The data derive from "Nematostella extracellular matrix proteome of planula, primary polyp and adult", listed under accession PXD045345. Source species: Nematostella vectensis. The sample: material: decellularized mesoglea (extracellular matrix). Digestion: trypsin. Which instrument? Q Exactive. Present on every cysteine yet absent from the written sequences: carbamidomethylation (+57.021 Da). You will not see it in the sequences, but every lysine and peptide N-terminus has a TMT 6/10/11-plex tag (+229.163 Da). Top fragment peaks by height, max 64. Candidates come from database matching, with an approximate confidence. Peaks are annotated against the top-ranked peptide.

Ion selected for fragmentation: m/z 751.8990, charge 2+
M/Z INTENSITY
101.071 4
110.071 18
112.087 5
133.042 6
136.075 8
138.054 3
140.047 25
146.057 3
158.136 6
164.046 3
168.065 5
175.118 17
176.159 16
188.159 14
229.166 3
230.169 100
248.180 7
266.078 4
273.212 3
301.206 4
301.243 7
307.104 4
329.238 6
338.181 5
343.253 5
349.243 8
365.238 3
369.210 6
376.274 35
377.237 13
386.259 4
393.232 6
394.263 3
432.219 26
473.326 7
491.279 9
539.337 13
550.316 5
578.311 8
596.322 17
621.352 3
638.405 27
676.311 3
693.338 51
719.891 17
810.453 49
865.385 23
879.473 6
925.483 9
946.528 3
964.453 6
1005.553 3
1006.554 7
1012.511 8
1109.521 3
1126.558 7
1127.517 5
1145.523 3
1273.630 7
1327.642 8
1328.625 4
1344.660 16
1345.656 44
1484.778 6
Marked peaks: y1 (376.274), y2 (539.337), y3 (638.405), y5 (810.453), y6 (925.483), y7 (1012.511), y8 (1126.558), b1 (377.237), b2 (491.279), b3 (578.311), b4 (693.338), b6 (865.385), b7 (964.453), b8 (1127.517), b4-NH3 (676.311), a1 (349.243), a3 (550.316), Imm-Y (136.075), intact tag (230.169)
Possible peptides:
1. FNSN[+0.9840]GDVYK 99%
Theoretical neutral mass: 1501.7819 Da | Precursor mass error: +1.1 ppm | Intensity explained: 51% | Backbone bonds with an ion: 7 of 8 | From protein: Dihydrolipoamide acetyltransferase component of pyruvate dehydrogenase complex (NEMVEDRAFT_v1g90374, A7RQN7) | Protein positions: 363-371 | Neutral mass: 1501.783 Da | Residues whose order the peaks leave open: G5-D6